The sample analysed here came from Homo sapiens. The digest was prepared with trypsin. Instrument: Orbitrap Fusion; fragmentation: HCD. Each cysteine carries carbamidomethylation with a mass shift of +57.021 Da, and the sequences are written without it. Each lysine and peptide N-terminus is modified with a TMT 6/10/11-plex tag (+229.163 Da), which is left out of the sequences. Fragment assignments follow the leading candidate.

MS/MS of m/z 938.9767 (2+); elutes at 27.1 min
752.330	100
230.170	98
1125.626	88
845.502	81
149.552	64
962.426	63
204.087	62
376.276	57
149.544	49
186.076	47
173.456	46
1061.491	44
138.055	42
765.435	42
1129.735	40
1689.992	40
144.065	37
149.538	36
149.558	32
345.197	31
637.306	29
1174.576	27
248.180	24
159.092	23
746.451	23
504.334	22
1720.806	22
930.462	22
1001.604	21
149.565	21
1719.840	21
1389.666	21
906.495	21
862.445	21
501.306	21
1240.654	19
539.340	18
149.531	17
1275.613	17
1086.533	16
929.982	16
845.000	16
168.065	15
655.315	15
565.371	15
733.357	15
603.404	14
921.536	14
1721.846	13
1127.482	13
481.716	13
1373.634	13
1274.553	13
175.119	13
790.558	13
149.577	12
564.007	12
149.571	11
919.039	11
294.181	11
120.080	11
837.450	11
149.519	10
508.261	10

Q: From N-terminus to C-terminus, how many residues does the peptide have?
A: Length: 12 residues.

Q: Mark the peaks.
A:
376.276  y1+
504.334  y2+
603.404  y3+
921.536  y6+
1125.626  y8+
1240.654  y9+
345.197  b1+
508.261  b2+
637.306  b3+
752.330  b4+
1127.482  b8+
1274.553  b9+
930.462  p-NH3++
120.080  imm F
230.170  intact tag

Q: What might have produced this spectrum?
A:
1) DYEN[Deamidated]GFGNFVQK	99%

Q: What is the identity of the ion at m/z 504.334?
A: Identity of m/z 504.334: y2+ - the last 2 residues (QK), charge 1+.

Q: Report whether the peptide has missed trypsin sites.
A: No missed cleavages.

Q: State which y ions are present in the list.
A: y1, y2, y3, y6, y8 and y9.

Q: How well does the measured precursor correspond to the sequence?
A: Referenced to the computed m/z of 938.9777, the error is -1.1 ppm.